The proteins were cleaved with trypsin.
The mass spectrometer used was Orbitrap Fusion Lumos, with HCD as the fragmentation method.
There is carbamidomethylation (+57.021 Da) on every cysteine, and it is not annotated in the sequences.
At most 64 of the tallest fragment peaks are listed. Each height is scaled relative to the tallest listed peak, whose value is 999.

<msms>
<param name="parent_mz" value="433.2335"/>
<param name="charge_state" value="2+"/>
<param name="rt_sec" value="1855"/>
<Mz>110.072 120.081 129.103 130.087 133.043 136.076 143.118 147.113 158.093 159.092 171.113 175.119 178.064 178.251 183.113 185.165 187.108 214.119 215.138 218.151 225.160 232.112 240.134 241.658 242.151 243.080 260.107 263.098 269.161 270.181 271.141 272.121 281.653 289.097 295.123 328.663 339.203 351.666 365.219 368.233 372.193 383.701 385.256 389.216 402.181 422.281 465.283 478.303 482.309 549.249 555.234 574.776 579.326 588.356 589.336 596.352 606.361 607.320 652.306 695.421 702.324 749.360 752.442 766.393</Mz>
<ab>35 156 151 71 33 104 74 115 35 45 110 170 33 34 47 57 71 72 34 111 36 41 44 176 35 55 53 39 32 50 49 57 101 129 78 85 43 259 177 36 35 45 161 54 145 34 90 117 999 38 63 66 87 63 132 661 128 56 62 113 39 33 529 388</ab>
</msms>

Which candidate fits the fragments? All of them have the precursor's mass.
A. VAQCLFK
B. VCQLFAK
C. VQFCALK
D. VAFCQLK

The answer is VCQLFAK, option B.

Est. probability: 99%
Fragment ions:
y6+ 766.393
y3+ 365.219
imm. F 120.081
y1-H2O+ 129.103
int CQL 402.181
y5-NH3+ 589.336
y5+ 606.361
y4+ 478.303
y1+ 147.113
y2+ 218.151
y1-NH3+ 130.087
int QLF 389.216
b2+ 260.107
y6++ 383.701
a2+ 232.112
b6-NH3+ 702.324
int CQLF 549.249
imm. C(cam) 133.043
y6-NH3+ 749.360
Likely also present: LGVNPPIR, 2+, precursor 433.27. Ions: b2+ 171.113, y1+ 175.119, b3+ 270.181, y3+ 385.256, y4+ 482.309, y5+ 596.352, y6+ 695.421, y7+ 752.442